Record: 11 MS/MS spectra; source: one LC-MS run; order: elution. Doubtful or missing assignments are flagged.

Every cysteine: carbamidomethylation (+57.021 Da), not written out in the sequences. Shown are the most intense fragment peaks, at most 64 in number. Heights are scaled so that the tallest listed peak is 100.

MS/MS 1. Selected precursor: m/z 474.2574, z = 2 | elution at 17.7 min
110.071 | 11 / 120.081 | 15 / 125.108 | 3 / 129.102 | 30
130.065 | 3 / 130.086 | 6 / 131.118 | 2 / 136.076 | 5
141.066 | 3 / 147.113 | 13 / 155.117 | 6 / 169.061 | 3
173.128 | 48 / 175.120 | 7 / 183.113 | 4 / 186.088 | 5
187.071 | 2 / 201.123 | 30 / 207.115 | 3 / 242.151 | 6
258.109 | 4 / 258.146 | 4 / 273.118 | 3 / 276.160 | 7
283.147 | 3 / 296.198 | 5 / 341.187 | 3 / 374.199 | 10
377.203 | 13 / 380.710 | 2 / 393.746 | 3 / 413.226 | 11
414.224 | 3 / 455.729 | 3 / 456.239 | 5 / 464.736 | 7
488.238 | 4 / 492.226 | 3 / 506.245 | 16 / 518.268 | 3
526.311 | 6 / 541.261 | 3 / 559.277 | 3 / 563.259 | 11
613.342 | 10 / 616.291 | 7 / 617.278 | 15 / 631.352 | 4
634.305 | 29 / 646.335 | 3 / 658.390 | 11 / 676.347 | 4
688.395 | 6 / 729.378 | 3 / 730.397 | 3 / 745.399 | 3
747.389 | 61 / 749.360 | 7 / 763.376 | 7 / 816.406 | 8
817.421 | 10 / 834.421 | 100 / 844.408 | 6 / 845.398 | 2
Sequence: LSLQETEK - very high, 99%
Precursor mass error: +3.3 ppm | Share of listed intensity explained: 65% | Protein match: Protein GPR108 (Gpr108, Q91WD0) | Location: 71-78
Assigned peaks: y1-H2O+ 129.10 | y1-NH3+ 130.09 | y1+ 147.11 | a2+ 173.13 | b2-H2O+ 183.11 | b2+ 201.12 | LQ internal 242.15 | QE internal 258.11 | y2-H2O+ 258.15 | b3-H2O+ 296.20 | y6++ 374.20 | y3+ 377.20 | y4-H2O+ 488.24 | y4+ 506.25 | y5-H2O+ 616.29 | y5-NH3+ 617.28 | y5+ 634.31 | y6-H2O+ 729.38 | y6+ 747.39 | y7-H2O+ 816.41 | y7+ 834.42

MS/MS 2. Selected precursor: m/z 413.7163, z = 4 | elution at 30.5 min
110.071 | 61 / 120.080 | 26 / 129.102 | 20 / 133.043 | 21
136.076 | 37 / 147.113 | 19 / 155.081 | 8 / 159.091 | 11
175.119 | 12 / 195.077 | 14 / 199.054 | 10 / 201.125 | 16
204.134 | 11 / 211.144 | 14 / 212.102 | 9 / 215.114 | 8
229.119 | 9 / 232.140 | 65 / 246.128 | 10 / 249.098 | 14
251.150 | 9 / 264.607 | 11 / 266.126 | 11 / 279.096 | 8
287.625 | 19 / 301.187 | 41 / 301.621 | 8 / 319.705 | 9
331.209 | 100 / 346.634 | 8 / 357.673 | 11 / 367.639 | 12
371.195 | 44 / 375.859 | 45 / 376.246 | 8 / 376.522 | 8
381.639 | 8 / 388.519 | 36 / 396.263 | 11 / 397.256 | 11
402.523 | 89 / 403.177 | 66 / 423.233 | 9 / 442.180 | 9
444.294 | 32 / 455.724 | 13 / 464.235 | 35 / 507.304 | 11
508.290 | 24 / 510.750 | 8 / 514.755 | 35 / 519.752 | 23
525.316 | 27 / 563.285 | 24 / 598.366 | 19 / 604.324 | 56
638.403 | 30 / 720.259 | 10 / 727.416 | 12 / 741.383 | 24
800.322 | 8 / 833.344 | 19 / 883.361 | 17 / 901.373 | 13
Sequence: CMVHSAGGTLIQHLK - very high, 99%
Precursor mass error: +1.6 ppm | Share of listed intensity explained: 21% | Protein match: Acetoacetyl-CoA synthetase (Aacs, Q9D2R0) | Location: 299-313
Assigned peaks: immonium H 110.07 | y1-H2O+ 129.10 | a1+ 133.04 | y1+ 147.11 | b4++ 264.61 | y5++ 319.71 | y6++ 376.25 | y3+ 397.26 | b9-H2O++ 442.18 | y4-H2O+ 507.30 | y4-NH3+ 508.29 | y4+ 525.32 | y5+ 638.40 | b8+ 800.32 | b9-H2O+ 883.36 | b9+ 901.37

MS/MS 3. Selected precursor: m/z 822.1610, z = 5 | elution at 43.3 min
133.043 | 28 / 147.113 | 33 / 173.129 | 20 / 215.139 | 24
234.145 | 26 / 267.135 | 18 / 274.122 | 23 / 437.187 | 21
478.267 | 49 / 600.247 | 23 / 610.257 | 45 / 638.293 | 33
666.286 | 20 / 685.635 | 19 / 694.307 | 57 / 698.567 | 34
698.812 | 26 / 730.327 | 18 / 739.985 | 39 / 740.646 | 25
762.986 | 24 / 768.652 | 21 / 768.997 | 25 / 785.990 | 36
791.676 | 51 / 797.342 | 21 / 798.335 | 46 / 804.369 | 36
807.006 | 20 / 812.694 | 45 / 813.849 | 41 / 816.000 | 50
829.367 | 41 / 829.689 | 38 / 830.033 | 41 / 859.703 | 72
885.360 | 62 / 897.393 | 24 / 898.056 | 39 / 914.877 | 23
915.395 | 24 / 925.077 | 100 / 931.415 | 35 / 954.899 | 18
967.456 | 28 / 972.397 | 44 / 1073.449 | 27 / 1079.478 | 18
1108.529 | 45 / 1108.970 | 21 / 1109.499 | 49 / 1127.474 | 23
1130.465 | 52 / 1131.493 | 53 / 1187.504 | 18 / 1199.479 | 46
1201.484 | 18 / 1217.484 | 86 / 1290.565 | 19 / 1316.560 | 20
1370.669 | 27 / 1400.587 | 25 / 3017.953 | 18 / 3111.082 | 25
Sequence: ITSHHLDGSCQTHGHCPAGYSCLLTVSGTSSCCPFSK - very high, 99%
Precursor mass error: +2.2 ppm | Share of listed intensity explained: 43% | Protein match: Progranulin (Grn, P28798) | Location: 52-88
Assigned peaks: immonium C(cam) 133.04 | y1+ 147.11 | b2+ 215.14 | y2+ 234.15 | CL internal 274.12 | y4+ 478.27 | y11-H2O++ 600.25 | b16+++ 610.26 | y5+ 638.29 | b18+++ 666.29 | b21+++ 768.65 | y6+ 798.34 | b23+++ 859.70 | y7+ 885.36 | b24+++ 897.39 | b16++ 914.88 | b17-NH3++ 954.90 | y8+ 972.40 | y9+ 1073.45 | b20++ 1108.97 | y10+ 1130.47 | y21-NH3++ 1131.49 | y11-H2O+ 1199.48 | y11+ 1217.48 | y12+ 1316.56 | y13-NH3+ 1400.59

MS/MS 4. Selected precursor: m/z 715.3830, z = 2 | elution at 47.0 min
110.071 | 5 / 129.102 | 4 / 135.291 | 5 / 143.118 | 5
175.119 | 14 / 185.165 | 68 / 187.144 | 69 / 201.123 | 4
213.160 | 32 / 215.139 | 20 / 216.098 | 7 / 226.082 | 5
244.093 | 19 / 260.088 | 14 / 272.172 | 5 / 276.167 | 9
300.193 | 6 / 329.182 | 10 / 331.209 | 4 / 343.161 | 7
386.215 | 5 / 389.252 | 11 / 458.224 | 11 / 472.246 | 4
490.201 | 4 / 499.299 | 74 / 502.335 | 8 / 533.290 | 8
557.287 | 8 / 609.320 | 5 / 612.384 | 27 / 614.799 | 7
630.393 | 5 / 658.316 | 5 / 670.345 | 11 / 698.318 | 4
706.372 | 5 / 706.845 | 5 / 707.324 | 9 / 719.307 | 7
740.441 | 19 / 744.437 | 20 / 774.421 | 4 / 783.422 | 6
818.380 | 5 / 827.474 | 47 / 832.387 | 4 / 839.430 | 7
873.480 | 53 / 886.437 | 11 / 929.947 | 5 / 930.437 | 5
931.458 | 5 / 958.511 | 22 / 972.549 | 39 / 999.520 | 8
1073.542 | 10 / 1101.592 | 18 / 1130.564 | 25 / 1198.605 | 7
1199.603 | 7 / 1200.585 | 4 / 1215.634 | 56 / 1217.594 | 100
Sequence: VLSGDMSQLPAGVR - high, 90%
Precursor mass error: +8.4 ppm | Share of listed intensity explained: 49% | Protein match: Phosphoenolpyruvate carboxykinase [GTP], mitochondrial (Pck2, Q8BH04) | Location: 32-45
Assigned peaks: y1+ 175.12 | a2+ 185.17 | LS internal 201.12 | b2+ 213.16 | SQ internal 216.10 | SGD internal 260.09 | b3+ 300.19 | SQL internal 329.18 | y3+ 331.21 | b5+ 472.25 | y5+ 499.30 | y6+ 612.38 | prec-H2O++ 706.37 | y7+ 740.44 | b8+ 818.38 | y8+ 827.47 | b9+ 931.46 | y9+ 958.51 | y10+ 1073.54 | y11+ 1130.56 | y12+ 1217.59

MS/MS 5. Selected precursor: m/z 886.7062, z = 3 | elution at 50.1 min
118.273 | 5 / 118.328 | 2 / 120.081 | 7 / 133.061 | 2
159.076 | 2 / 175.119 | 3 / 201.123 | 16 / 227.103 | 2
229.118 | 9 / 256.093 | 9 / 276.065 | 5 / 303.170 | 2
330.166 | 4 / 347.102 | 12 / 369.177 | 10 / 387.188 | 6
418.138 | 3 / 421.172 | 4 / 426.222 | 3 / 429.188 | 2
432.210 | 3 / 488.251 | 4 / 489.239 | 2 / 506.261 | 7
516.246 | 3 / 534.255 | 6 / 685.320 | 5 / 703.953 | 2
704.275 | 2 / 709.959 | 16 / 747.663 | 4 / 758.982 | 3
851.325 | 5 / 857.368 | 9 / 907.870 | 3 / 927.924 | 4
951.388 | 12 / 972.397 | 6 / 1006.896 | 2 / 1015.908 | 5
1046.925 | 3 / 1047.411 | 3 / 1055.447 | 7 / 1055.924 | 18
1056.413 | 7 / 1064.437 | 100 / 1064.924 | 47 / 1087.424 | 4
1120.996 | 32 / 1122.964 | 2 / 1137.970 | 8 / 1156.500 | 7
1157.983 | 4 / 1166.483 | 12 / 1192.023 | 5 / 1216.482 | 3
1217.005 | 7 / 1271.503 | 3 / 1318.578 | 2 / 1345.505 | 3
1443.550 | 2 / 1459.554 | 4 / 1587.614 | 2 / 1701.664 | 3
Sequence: DCAAPCEPARPDGSMFFSQEETR - high, 90%
Precursor mass error: +0.9 ppm | Share of listed intensity explained: 18% | Protein match: Frizzled-2 (Fzd2, Q9JIP6) | Location: 225-247
Assigned peaks: immonium F 120.08 | y1+ 175.12 | b2+ 276.07 | b3+ 347.10 | b4+ 418.14 | y4-H2O+ 516.25 | y4+ 534.26 | y16++ 927.92 | y19++ 1121.00 | y20++ 1156.50 | y21++ 1192.02 | y11+ 1318.58

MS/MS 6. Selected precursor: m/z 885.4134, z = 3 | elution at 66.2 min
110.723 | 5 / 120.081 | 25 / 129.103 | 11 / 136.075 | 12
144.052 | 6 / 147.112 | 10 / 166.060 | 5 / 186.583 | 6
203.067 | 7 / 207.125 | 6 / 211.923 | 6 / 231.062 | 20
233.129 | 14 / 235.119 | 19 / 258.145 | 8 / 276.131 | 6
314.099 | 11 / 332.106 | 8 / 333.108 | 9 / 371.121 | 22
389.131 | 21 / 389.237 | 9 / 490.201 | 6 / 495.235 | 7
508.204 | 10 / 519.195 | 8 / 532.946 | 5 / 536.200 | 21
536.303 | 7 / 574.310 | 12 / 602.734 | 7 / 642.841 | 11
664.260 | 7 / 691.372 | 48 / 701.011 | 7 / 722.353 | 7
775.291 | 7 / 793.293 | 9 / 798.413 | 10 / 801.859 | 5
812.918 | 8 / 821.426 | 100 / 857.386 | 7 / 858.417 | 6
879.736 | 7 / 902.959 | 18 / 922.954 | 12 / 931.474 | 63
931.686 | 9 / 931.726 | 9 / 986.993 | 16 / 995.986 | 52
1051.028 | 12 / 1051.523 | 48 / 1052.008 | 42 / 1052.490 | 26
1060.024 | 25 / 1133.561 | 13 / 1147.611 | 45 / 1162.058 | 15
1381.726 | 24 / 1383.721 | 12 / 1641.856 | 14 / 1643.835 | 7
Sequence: DDTGFQEGYPYPHPHTLYFLEK - very high, 99%
Precursor mass error: +2.2 ppm | Share of listed intensity explained: 77% | Protein match: Large ribosomal subunit protein mL37 (Mrpl37, Q921S7) | Location: 275-296
Assigned peaks: immonium F 120.08 | y1-H2O+ 129.10 | immonium Y 136.08 | y1+ 147.11 | a2+ 203.07 | PH-CO internal 207.13 | b2+ 231.06 | PH internal 235.12 | y2-H2O+ 258.15 | b3-H2O+ 314.10 | b3+ 332.11 | b4-H2O+ 371.12 | b4+ 389.13 | y3+ 389.24 | PYPH internal 495.24 | a5+ 508.20 | b5+ 536.20 | y4+ 536.30 | y9++ 574.31 | y10++ 642.84 | b6+ 664.26 | y11++ 691.37 | b7-H2O+ 775.29 | b7+ 793.29 | y13-NH3++ 812.92 | y13++ 821.43 | prec-NH3+++ 879.74 | y14++ 902.96 | y15-NH3++ 922.95 | y15++ 931.47 | y16-H2O++ 986.99 | y16++ 995.99 | y17-H2O++ 1051.03 | y17-NH3++ 1051.52 | y17++ 1060.02 | y18++ 1133.56 | y9+ 1147.61 | y19++ 1162.06 | y11+ 1381.73 | y13+ 1641.86

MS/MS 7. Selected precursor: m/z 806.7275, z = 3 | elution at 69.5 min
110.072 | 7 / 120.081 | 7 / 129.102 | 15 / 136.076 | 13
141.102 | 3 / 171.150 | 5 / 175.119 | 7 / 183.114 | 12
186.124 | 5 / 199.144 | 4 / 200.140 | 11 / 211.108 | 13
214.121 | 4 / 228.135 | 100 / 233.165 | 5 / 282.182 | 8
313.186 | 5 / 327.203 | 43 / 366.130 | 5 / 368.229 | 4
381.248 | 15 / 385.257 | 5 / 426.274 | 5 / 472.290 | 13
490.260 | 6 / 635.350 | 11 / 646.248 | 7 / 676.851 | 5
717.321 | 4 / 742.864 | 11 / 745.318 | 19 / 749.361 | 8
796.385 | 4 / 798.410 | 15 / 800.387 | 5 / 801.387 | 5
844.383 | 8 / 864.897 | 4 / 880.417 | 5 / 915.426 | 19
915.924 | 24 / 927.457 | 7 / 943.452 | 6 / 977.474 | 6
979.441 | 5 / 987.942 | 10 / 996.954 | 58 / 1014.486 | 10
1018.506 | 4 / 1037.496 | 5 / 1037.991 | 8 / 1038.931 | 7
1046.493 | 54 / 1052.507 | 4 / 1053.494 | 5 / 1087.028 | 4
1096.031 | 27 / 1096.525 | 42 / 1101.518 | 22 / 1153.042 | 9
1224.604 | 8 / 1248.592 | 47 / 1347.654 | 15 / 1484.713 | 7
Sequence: LNVVYTEDHVFSSEYYSPLR - very high, 99%
Precursor mass error: +2.8 ppm | Share of listed intensity explained: 79% | Protein match: Ras GTPase-activating protein 3 (Rasa3, Q60790) | Location: 285-304
Assigned peaks: immonium H 110.07 | immonium F 120.08 | immonium Y 136.08 | VV-CO internal 171.15 | y1+ 175.12 | NV-CO internal 186.12 | VV internal 199.14 | a2+ 200.14 | b2-NH3+ 211.11 | NV internal 214.12 | b2+ 228.14 | NVV internal 313.19 | b3+ 327.20 | y3-NH3+ 368.23 | y3+ 385.26 | b4+ 426.27 | y4+ 472.29 | y5+ 635.35 | y12++ 742.86 | y6+ 798.41 | y13++ 800.39 | y14++ 864.90 | y15++ 915.43 | y15++ M+1 915.92 | y7+ 927.46 | y16-H2O++ 987.94 | y16++ 996.95 | y8+ 1014.49 | y17-H2O++ 1037.50 | y17-NH3++ 1037.99 | y17++ 1046.49 | b9-H2O+ 1053.49 | y18-H2O++ 1087.03 | y18++ 1096.03 | y18++ M+1 1096.53 | y9+ 1101.52 | y19++ 1153.04 | y10+ 1248.59 | y11+ 1347.65 | y12+ 1484.71

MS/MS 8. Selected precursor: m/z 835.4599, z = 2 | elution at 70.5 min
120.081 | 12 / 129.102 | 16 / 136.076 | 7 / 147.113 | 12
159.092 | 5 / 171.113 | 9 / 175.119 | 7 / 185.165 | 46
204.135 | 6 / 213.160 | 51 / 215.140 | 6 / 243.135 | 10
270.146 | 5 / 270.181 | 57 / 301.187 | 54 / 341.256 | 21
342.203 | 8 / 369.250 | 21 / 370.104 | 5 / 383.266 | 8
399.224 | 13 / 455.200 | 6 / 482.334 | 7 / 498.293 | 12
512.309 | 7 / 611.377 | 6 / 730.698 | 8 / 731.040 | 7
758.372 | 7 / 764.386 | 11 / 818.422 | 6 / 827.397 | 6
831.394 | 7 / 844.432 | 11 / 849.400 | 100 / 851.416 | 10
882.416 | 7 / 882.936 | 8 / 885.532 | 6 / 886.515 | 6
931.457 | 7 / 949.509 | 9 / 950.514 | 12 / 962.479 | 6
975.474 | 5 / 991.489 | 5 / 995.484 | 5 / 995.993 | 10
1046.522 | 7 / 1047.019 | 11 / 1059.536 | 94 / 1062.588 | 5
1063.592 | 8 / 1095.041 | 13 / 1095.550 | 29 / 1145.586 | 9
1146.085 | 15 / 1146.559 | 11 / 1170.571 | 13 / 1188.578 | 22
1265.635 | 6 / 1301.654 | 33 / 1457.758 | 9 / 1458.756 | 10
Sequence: VIGVLEPLPPEDYTK - very high, 99%
Precursor mass error: +4.7 ppm | Share of listed intensity explained: 61% | Protein match: Elongation factor G, mitochondrial (Gfm1, Q8K0D5) | Location: 552-566
Assigned peaks: y1-H2O+ 129.10 | immonium Y 136.08 | y1+ 147.11 | IG internal 171.11 | a2+ 185.17 | b2+ 213.16 | LE-CO internal 215.14 | LE internal 243.14 | b3+ 270.18 | a4+ 341.26 | VLE internal 342.20 | b4+ 369.25 | IGVL internal 383.27 | GVLE internal 399.22 | b5+ 482.33 | b6+ 611.38 | y7-H2O+ 831.39 | y7+ 849.40 | y8+ 962.48 | y9+ 1059.54 | y10-H2O+ 1170.57 | y10+ 1188.58 | y11+ 1301.65 | y13+ 1457.76 | y13+ M+1 1458.76

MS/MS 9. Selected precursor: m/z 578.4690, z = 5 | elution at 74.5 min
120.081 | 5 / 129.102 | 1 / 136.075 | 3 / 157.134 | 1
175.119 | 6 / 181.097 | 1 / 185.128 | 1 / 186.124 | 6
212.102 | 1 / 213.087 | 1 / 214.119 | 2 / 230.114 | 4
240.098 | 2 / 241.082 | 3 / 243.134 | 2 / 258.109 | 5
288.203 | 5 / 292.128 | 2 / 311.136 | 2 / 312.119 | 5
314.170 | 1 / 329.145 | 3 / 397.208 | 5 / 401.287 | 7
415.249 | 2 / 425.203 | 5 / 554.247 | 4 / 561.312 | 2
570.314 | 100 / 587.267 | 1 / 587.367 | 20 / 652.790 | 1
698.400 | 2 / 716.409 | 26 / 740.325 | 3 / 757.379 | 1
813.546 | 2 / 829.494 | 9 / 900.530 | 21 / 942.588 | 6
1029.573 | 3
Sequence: YQLFAFISHMGTSTMCGHYVCHIK - low, 60%
Assigned peaks: immonium F 120.08 | y1-H2O+ 129.10 | immonium Y 136.08 | b2+ 292.13 | y9++ 587.27 | y10++ 652.79
Apparently also in the isolation window: QEALEWLIR (2+, m/z 579.32): y1+ 175.12 | b2+ 258.11 | y2+ 288.20 | b3+ 329.15 | y3+ 401.29 | y4+ 587.37 | y5+ 716.41 | y6+ 829.49 | y7+ 900.53 | y8+ 1029.57

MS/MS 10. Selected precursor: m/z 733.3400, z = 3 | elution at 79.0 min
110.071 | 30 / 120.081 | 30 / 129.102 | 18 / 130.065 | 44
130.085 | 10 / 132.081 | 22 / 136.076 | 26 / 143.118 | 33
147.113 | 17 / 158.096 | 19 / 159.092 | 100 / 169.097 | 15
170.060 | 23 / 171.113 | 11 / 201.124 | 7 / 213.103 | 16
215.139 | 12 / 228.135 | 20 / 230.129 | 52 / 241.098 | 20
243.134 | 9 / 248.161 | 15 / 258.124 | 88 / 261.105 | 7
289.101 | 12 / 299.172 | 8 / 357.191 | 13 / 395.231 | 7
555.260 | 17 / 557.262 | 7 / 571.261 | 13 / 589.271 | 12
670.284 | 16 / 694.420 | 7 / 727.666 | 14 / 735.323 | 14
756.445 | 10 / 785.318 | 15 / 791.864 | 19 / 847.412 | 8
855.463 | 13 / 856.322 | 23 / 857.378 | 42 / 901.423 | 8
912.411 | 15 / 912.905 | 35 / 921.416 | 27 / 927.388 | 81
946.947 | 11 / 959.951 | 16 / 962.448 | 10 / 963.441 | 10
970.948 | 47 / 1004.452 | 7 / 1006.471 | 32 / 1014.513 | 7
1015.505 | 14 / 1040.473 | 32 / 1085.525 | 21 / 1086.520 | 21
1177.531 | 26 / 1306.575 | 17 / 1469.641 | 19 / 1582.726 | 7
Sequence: WAVQMLYEHIAADDCFTK - very high, 99%
Precursor mass error: +0.4 ppm | Share of listed intensity explained: 72% | Protein match: Lanosterol synthase (Lss, Q8BLN5) | Location: 315-332
Assigned peaks: immonium H 110.07 | immonium F 120.08 | y1-H2O+ 129.10 | y1-NH3+ 130.09 | immonium Y 136.08 | AV-CO internal 143.12 | y1+ 147.11 | immonium W 159.09 | AV internal 171.11 | VQ internal 228.14 | a2+ 230.13 | y2+ 248.16 | b2+ 258.12 | AVQ internal 299.17 | b3+ 357.19 | y3+ 395.23 | y4+ 555.26 | b9-NH3++ 571.26 | y10++ 589.27 | y5+ 670.28 | prec-NH3+++ 727.67 | y12++ 735.32 | y6+ 785.32 | y13++ 791.86 | y14++ 857.38 | y15-H2O++ 912.41 | y15-NH3++ 912.91 | y15++ 921.42 | y8+ 927.39 | y16++ 970.95 | b8-NH3+ 1004.45 | y17++ 1006.47 | y9+ 1040.47 | y10+ 1177.53 | y11+ 1306.58 | y12+ 1469.64 | y13+ 1582.73

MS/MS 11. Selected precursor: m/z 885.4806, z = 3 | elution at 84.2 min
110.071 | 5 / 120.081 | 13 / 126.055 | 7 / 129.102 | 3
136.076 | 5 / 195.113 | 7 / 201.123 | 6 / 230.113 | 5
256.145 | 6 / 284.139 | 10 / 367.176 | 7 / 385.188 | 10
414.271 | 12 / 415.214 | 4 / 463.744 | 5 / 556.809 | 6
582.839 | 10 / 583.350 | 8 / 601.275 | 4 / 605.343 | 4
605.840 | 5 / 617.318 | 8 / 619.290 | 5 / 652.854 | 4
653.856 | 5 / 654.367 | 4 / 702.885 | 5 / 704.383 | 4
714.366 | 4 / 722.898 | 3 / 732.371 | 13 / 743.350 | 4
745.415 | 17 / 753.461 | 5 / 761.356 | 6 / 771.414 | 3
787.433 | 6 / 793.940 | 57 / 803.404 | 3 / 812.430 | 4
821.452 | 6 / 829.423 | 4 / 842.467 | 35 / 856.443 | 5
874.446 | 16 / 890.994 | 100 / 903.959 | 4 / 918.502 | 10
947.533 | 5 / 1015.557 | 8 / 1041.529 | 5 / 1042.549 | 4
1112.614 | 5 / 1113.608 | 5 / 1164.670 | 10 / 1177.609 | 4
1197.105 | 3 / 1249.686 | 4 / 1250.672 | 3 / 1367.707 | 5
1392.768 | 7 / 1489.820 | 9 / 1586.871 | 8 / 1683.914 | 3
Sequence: AAPWTSFLPPPPPMPGSGLGPGKPGLK - high, 90%
Precursor mass error: +4.1 ppm | Share of listed intensity explained: 67%
Assigned peaks: immonium F 120.08 | y1-H2O+ 129.10 | PP internal 195.11 | PW-CO internal 256.15 | PW internal 284.14 | PWT-H2O internal 367.18 | PWT internal 385.19 | y4+ 414.27 | y13++ 582.84 | PWTSF internal 619.29 | PWTSFL internal 732.37 | b7-H2O+ 743.35 | y16++ 745.42 | y8+ 753.46 | b7+ 761.36 | y17++ 793.94 | y18++ 842.47 | b8-H2O+ 856.44 | b8+ 874.45 | y19++ 890.99 | y20++ 947.53 | y13+ 1164.67 | y15+ 1392.77 | y16+ 1489.82 | y17+ 1586.87 | y18+ 1683.91

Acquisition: The origin of the sample is Mus musculus. Nuclear/cytoplasmic protein kit extraction, sonication, acetone precipitation, trypsin digestion, DTT/IAA; nanoLC (EASY-nLC 1200, 25 cm C18, 90 min gradient) on Orbitrap Exploris 480 with FAIMS (-45/-65 V), DDA top-25 HCD. The sample: material: primary myoblasts; genotype: floxed control (Tnf flox); time: 2 days differentiation; extract: cytoplasmic protein fraction. The peptides come from proteins digested with trypsin. Instrument and fragmentation method: Orbitrap Exploris 480, HCD.